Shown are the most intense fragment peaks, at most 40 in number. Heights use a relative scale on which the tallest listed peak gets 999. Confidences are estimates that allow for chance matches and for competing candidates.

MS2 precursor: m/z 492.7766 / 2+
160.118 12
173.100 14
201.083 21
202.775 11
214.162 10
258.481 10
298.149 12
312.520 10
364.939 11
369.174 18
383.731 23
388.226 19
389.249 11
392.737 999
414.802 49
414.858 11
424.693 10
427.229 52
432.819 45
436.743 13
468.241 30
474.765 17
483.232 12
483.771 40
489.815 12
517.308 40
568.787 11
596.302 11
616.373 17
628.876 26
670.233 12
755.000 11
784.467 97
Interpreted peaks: 389.249 y3 | 517.308 y4 | 616.373 y5 | 784.467 y7 | 392.737 y7(2+) | 201.083 b2 | 369.174 b4 | 468.241 b5 | 596.302 b6 | 427.229 b8(2+) | 383.731 y7-18(2+) | 483.771 parent-18(2+)
Ranked matches:
1. AEPAVQRTL - 99%
Calculated monoisotopic mass: 983.5400 Da
Share of listed intensity explained: 80%
Bond coverage: 5 of 8
Taxon: Homo sapiens

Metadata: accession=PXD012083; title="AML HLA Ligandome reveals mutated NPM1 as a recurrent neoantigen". Taxonomy: Homo sapiens. Sample conditions: material: peripheral blood mononuclear cells; clinical group: acute myeloid leukemia; extract: HLA-bound peptides (immunoprecipitation). Protease digestion: not performed. Fragmented using CID.